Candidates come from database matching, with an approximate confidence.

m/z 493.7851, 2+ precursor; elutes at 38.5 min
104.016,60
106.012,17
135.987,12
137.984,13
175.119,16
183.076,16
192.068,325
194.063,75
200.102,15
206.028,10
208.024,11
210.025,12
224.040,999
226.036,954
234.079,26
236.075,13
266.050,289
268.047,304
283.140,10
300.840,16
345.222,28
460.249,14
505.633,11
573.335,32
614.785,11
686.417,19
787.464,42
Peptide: AQTILDLGR
Probability correct: 90%
Other contenders: -
PTMs: none | Molecular formula: C42H75N13O14 | Theoretical neutral mass: 985.5556 Da | Precursor mass error: +0.0 ppm | Residues the ladder does not order: A1-Q2, L7-G8
Annotated peaks:
- 787.464: y_7
- 573.335: y_5
- 345.222: y_3
- 686.417: y_6
- 175.119: y_1
- 183.076: b_2-17
- 200.102: b_2
- 460.249: y_4
- 283.140: b_3-18

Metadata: The digestion used trypsin. Tandem mass spectra were obtained on Q Exactive HF.